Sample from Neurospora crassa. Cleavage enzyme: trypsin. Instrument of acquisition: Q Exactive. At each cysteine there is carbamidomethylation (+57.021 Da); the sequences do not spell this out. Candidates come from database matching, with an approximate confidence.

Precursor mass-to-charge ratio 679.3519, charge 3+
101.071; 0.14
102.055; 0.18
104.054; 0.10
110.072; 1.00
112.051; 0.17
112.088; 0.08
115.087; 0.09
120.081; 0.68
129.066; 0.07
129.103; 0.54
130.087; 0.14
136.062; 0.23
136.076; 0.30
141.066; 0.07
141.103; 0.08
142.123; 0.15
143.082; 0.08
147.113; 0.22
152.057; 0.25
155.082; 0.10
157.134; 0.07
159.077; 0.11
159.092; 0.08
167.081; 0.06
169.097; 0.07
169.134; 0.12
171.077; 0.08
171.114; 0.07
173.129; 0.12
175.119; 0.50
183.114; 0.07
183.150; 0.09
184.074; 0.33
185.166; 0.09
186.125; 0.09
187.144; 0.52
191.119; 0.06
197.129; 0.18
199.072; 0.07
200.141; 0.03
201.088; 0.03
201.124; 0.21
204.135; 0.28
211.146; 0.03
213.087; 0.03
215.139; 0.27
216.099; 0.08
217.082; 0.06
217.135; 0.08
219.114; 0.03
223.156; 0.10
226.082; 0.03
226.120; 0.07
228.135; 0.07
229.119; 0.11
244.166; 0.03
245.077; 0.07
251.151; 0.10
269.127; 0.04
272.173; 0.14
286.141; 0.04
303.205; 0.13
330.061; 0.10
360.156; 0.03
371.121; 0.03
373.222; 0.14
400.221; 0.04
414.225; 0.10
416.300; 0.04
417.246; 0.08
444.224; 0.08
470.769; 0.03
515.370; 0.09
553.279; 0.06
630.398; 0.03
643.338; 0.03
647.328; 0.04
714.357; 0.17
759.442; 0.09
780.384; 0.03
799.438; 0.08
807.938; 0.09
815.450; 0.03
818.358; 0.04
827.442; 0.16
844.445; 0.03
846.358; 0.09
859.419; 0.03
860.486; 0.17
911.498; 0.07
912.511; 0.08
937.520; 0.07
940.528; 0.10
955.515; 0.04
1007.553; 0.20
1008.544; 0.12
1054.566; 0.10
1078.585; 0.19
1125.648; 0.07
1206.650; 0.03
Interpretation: ITIDGDTNQAFTEDVLKR (90%)
Chemical formula: C87H142N24O32
Calculated mass: 2035.0222 Da
Explained intensity: 27%
Protein: Transketolase (NCU01328, F5HDV2)
Residues: 191-208
Organism: Neurospora crassa
Neutral mass: 2035.034 Da
Residues the ladder does not order: I1-T2, I3-N8, L16-K17
Labelled peaks: 101.071 (imm Q), 102.055 (imm E), 112.088 (imm R-NH3), 120.081 (imm F), 175.119 (y1), 187.144 (a2), 197.129 (b2-H2O), 200.141 (y3-NH3++), 215.139 (b2), 286.141 (int(IDG)), 416.300 (y3), 515.370 (y4), 630.398 (y5), 759.442 (y6), 860.486 (y7), 1007.553 (y8), 1078.585 (y9), 1206.650 (y10)